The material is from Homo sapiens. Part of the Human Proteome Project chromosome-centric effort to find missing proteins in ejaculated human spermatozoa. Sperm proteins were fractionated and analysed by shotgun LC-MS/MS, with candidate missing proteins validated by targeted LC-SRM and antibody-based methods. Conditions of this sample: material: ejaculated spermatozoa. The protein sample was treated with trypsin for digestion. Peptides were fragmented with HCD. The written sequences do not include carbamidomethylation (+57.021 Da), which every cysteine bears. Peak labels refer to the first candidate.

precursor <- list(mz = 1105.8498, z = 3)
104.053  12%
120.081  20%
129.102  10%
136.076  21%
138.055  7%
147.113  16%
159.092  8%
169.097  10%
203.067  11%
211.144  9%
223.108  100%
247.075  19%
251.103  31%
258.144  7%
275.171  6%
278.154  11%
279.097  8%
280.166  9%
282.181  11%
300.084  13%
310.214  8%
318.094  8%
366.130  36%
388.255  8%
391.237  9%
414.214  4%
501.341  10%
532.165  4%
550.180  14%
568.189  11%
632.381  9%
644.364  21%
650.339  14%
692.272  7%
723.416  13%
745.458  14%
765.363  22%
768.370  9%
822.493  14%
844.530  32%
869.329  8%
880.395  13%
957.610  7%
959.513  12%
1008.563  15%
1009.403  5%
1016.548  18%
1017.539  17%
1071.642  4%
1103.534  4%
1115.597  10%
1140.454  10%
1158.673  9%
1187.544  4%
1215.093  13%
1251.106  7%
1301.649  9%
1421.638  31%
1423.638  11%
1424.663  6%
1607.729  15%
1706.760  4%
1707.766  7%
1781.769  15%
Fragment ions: 147.113 (y1), 278.154 (y2), 391.237 (y3), 650.339 (y5), 765.363 (y6), 880.395 (y7), 1421.638 (y12), 1607.729 (y13), 251.103 (b2), 366.130 (b3), 568.189 (b5), 129.102 (y1-H2O), 550.180 (b5-H2O), 869.329 (b8-H2O), 223.108 (a2), 169.097 (internal-AP), 203.067 (internal-DS), 211.144 (internal-PL), 279.097 (internal-YD), 282.181 (internal-APL), 300.084 (internal-DSD-H2O), 310.214 (internal-PLV), 318.094 (internal-DSD), 414.214 (internal-LYH), 723.416 (internal-PLVLYH), 104.053 (imm M), 120.081 (imm F), 136.076 (imm Y), 159.092 (imm W)
Proposed peptide: SYDSDFTAPLVLYHVWPALMEN(deam)DCVIMK
Certainty: good
Next best: none close
Theoretical neutral mass: 3314.5338 Da | Bonds covered: 11 of 27 | Residues whose order the peaks leave open: S1-Y2, S4-D5, F6-V15, P17-E21, C24-V25